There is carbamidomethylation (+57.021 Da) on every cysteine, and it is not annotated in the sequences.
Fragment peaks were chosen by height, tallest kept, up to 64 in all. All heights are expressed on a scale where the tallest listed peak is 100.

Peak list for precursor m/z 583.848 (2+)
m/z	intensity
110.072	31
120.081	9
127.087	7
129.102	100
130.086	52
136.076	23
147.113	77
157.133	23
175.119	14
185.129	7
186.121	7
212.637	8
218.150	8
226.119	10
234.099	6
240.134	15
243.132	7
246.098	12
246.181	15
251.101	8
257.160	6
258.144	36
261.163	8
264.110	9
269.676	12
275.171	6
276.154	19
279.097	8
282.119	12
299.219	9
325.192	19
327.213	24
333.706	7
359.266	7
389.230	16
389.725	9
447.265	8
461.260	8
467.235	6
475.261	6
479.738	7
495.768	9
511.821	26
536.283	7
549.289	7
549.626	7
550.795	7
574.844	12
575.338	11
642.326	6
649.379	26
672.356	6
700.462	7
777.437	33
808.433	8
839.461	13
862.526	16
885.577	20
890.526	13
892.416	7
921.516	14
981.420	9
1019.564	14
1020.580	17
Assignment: GSHGKIVELVK
Reliability: 99%
Other contenders: none
Molecular formula: C52H91N15O15; Backbone bonds with an ion: 6 of 10; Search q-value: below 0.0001; Protein's organism: Bos taurus; Measured neutral mass: 1165.681 Da
Assigned peaks: 147.113 = y1, 246.181 = y2, 359.266 = y3, 700.462 = y6, 885.577 = y8, 511.821 = y9++, 282.119 = b3, 467.235 = b5, 808.433 = b8, 921.516 = b9, 461.260 = b9++, 1020.580 = b10, 129.102 = y1-H2O, 130.086 = y1-NH3, 264.110 = b3-H2O, 574.844 = precursor-H2O++, 575.338 = precursor-NH3++, 110.072 = imm(H)

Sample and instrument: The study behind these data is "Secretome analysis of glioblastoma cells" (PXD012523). The sample originates from Homo sapiens. The sample: strain: LN308 glioblastoma cell line; material: conditioned medium (secretome); medium: serum-free DMEM; extract: ethanol-precipitated proteins, tryptic digest. Peptides were generated by digestion with trypsin. Recorded with HCD fragmentation (instrument: Q Exactive).